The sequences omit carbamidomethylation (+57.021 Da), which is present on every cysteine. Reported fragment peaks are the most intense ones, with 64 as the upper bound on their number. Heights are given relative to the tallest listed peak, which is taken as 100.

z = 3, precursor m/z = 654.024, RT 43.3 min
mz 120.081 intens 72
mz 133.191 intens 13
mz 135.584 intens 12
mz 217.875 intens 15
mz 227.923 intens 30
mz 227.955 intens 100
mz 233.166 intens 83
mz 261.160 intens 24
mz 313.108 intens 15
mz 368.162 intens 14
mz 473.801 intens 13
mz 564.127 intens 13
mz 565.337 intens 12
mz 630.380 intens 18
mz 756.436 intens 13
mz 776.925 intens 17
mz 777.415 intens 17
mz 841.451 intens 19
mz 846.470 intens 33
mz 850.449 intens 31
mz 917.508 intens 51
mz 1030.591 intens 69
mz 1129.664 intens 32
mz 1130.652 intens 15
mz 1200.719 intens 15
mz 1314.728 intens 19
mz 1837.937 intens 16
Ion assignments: {"846.470": "y7", "917.508": "y8 +A", "1030.591": "y9 +L", "1129.664": "y10 +V", "565.337": "y10^2+", "1200.719": "y11 +A", "1314.728": "y12 +N", "850.449": "y15^2+ +EQQ", "261.160": "b2 +FL", "776.925": "y14-18^2+", "777.415": "y14-17^2+", "841.451": "y15-18^2+", "233.166": "a2", "120.081": "Imm-F"}
Sequence: FLEQQNAVLASEVN(+0.98)RLK
Estimated probability: 0.80
Next best: something unlisted (0.20)

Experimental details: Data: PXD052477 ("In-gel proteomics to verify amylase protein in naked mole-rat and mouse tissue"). The study covers Mus musculus and Heterocephalus glaber. Conditions of this sample: extract: in-gel tryptic digest. Protein cleavage by trypsin. The fragmentation method was HCD, and the measurements were made on Orbitrap Exploris 480.